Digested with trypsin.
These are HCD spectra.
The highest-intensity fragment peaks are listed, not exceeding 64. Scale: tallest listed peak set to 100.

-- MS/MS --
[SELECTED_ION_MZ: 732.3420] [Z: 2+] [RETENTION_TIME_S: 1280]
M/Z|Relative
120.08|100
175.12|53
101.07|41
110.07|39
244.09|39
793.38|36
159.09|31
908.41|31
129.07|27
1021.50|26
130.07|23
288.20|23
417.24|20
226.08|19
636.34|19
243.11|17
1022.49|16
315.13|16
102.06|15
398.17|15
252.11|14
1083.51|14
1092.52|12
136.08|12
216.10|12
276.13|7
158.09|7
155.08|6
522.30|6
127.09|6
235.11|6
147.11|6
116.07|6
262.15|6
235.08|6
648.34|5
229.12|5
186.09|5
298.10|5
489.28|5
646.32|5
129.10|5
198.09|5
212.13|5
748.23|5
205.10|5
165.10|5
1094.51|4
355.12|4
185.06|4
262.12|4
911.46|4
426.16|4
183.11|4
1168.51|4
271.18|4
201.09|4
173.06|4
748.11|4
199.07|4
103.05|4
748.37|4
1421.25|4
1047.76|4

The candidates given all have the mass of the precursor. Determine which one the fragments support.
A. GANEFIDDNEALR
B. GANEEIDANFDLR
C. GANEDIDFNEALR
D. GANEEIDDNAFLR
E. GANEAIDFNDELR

E - GANEAIDFNDELR. Matches among the b and y ions: 5 for A, 5 for B, 5 for C, 5 for D and 10 for E.

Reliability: 99%
Fragment ions: {"a(2)+": 101.07, "immonium E": 102.06, "immonium F": 120.08, "b(2)+": 129.07, "y(1)-NH3+": 158.09, "y(1)+": 175.12, "internal AN": 186.09, "internal EA": 201.09, "internal NE-CO": 216.10, "b(3)-NH3+": 226.08, "internal ID": 229.12, "b(3)+": 243.11, "internal NE": 244.09, "internal FN": 262.12, "y(2)-NH3+": 271.18, "y(2)+": 288.20, "internal ANE": 315.13, "b(4)-NH3+": 355.12, "y(3)+": 417.24, "b(5)-NH3+": 426.16, "y(5)+": 646.32, "y(6)+": 793.38, "y(7)+": 908.41, "y(8)+": 1021.50, "y(9)+": 1092.52}